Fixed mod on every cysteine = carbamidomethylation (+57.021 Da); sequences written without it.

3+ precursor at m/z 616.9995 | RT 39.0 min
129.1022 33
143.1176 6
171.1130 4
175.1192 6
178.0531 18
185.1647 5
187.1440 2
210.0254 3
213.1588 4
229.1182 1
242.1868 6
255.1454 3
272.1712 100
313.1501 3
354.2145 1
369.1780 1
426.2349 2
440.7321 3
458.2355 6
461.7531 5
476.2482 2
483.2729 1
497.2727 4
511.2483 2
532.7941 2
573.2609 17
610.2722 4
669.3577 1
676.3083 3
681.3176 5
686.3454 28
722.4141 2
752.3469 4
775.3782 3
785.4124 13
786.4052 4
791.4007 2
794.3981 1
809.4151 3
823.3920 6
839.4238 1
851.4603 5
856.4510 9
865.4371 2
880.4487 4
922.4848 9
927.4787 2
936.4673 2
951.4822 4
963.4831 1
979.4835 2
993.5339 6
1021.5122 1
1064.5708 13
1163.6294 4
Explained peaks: 175.1192 is y1+, 272.1712 is y2+, 458.2355 is y4+, 573.2609 is y5+, 686.3454 is y6+, 785.4124 is y7+, 856.4510 is y8+, 927.4787 is y9+, 242.1868 is b2+, 722.4141 is b8+, 851.4603 is b9+, 426.2349 is b9++, 461.7531 is b10++, 993.5339 is b11+, 497.2727 is b11++, 1064.5708 is b12+, 532.7941 is b12++, 1163.6294 is b13+, 255.1454 is y2-NH3+, 839.4238 is y8-NH3+, 143.1176 is internal-AV-CO, 171.1130 is internal-AV, 185.1647 is internal-VL-CO, 213.1588 is internal-VL, 229.1182 is internal-LD, 313.1501 is internal-PGAS, 354.2145 is internal-KPGA, 369.1780 is internal-PAEA, 511.2483 is internal-PAEAAA
Candidates:
1. IKPGASPAEAAAVLDADPR (0.98)
Mods: none; Formula: C80H133N23O27; Calculated monoisotopic mass: 1847.9741 Da; Cleavages seen: 11 of 18; Taxon: Amycolatopsis mediterranei; Order not fixed by the main ion series: I1-K2, P3-A8, A16-D17

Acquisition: This one is from Amycolatopsis mediterranei S699. Conditions of this sample: material: cells. The protein sample was treated with trypsin for digestion. The peptides were measured on Q Exactive.